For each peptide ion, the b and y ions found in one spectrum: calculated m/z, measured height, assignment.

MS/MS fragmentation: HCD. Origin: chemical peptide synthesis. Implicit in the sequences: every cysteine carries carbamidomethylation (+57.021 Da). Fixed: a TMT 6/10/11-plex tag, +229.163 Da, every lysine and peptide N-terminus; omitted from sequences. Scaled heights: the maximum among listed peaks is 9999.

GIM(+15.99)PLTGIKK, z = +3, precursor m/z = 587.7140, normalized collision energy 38
287.192: 2199 b1
367.270: 1100 y2^2+
376.276: 6298 y1
400.276: 4699 b2
423.812: 1100 y3^2+
452.323: 4699 y4^2+
502.847: 2600 y5^2+
547.311: 2500 b3
607.915: 9999 y7^2+
681.433: 1000 y8^2+
693.433: 1899 b9^2+
733.534: 1500 y2
757.448: 300 b5
846.618: 400 y3
903.639: 1700 y4
1004.687: 1300 y5
1214.824: 1100 y7
1385.859: 700 b9

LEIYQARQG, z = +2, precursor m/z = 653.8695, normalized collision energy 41
204.098: 1200 y2
343.254: 2700 b1
360.199: 1100 y3
431.236: 900 y4
472.297: 9999 b2
552.324: 1000 b7^2+
559.295: 1000 y5
585.381: 9901 b3
722.358: 2199 y6
748.444: 6498 b4
835.442: 4099 y7
876.503: 3300 b5
947.540: 1899 b6
964.485: 4199 y8

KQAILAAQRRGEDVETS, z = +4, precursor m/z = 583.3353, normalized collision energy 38
106.050: 3928 y1
207.098: 6069 y2
294.218: 3215 b1^2+
358.247: 3215 b2^2+
393.766: 5000 b3^2+
450.308: 6069 b4^2+
480.313: 1071 b9^3+
506.850: 4284 b5^2+
542.368: 3215 b6^2+
577.887: 1071 b7^2+
594.369: 2142 b12^3+
632.711: 9999 b13^3+
641.916: 357 b8^2+
665.734: 1428 b14^3+
708.748: 4284 b15^3+
716.363: 714 y13^2+
772.905: 714 y14^2+
808.424: 714 y15^2+
872.453: 1428 y16^2+

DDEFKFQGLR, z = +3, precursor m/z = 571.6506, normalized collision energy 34
175.119: 8197 y1
288.203: 300 y2
345.197: 1800 b1
460.224: 6298 b2
473.283: 600 y4
489.308: 600 y6^2+
547.300: 8500 b5^2+
562.843: 5297 y7^2+
589.267: 2800 b3
620.352: 1700 y5
620.834: 3999 b6^2+
627.364: 9501 y8^2+
684.877: 9999 y9^2+
713.374: 7597 b8^2+
736.335: 400 b4
769.916: 7499 b9^2+

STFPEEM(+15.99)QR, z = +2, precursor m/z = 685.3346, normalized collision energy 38
175.119: 5400 y1
303.178: 1800 y2
317.202: 3798 b1
403.179: 200 y6^2+
418.250: 4799 b2
450.213: 800 y3
565.318: 9999 b3
579.255: 800 y4
662.371: 300 b4
708.298: 100 y5
791.414: 4799 b5
805.351: 900 y6
920.456: 4399 b6
952.419: 300 y7
1053.467: 400 y8
1067.492: 300 b7
1195.550: 200 b8